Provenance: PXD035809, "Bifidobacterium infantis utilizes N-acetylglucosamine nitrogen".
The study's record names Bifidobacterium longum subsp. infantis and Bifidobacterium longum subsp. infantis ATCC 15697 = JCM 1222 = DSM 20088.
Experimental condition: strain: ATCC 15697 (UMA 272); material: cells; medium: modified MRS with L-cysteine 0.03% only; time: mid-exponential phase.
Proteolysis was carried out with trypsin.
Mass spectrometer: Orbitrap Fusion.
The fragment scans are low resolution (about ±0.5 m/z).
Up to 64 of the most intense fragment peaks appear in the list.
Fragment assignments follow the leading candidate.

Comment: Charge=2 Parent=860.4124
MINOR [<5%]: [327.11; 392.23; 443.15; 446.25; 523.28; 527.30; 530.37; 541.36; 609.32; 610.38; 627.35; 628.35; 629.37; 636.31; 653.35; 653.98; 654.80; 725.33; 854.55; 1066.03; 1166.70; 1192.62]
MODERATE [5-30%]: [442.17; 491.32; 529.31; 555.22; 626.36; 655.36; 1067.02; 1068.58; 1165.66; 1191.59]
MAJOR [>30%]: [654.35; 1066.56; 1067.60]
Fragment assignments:
529.31  y4
628.35  y5 +V
854.55  y7 +PE
1066.56  y9 +PD
1165.66  y10 +V
442.17  b3 +YYD
555.22  b4 +L
654.35  b5 +V
1191.59  b10
636.31  b5-H2O
626.36  a5
443.15  b3 iso1
530.37  y4 iso1
629.37  y5 iso1
1166.70  y10 iso1
1192.62  b10 iso1
Putative peptide: YYDLVPDPEVPEQR (prob. 99%)
Modifications: none; Formula: C78H114N18O26; Calculated monoisotopic mass: 1718.8152 Da; Mass error: -2.9 ppm; Share of listed intensity explained: 70%; Backbone bonds with an ion: 6 of 13; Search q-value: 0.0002; Protein match: Phosphoglucomutase, alpha-D-glucose phosphate-specific (Blon_2184, B7GN89); Species: Bifidobacterium longum; Order taken from the database: Y1-D3, P6-D7, P8-E9, P11-R14